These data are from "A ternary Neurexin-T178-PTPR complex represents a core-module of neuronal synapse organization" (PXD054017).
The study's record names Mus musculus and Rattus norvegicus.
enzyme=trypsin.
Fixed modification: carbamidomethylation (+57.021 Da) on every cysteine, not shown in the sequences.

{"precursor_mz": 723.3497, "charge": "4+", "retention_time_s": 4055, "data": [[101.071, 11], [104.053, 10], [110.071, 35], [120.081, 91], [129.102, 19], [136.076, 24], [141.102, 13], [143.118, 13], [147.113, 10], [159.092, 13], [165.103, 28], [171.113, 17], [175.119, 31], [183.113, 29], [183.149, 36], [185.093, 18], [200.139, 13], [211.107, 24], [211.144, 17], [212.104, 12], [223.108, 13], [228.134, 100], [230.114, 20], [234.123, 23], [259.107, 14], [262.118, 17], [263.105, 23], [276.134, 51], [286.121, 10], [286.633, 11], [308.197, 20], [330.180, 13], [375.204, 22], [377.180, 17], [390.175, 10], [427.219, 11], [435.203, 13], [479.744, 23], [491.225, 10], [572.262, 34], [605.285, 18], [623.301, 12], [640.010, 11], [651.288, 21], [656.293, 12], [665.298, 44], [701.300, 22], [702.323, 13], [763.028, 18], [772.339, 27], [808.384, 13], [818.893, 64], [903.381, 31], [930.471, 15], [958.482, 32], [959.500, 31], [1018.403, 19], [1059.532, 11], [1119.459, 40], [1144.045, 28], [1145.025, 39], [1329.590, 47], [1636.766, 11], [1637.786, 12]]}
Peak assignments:
ion	m/z
Imm-Q	101.07
Imm-M	104.05
Imm-H	110.07
Imm-F	120.08
y1	175.12
internal-PI-CO	183.15
a2	200.14
b2-NH3	211.11
internal-PI	211.14
internal-QT-H2O	212.10
b2	228.13
internal-QT	230.11
internal-NF-CO	234.12
internal-NF	262.12
internal-FQ	276.13
internal-PGM	286.12
y4²⁺	286.63
internal-PPI	308.20
b3	375.20
internal-FQT	377.18
internal-NFQ	390.18
internal-PITD	427.22
y3	435.20
internal-NFQT	491.23
y4	572.26
internal-PGMLS(+27.99)H	651.29
y11-H2O²⁺	656.29
y11²⁺	665.30
y5	701.30
y20³⁺	763.03
y6	772.34
y14²⁺	818.89
y7	903.38
y8	1018.40
y9	1119.46
y20²⁺	1144.05
y11	1329.59
y14	1636.77
Leading candidate: INFQTPGMLS(+27.99)HPPIPITDMAEHMER
Estimated probability: 0.65
Close rivals: INFQT(+27.99)PGMLSHPPIPITDMAEHMER, probability 0.15
Same sequence; the site is what is uncertain.
Measured neutral mass: 2889.370 Da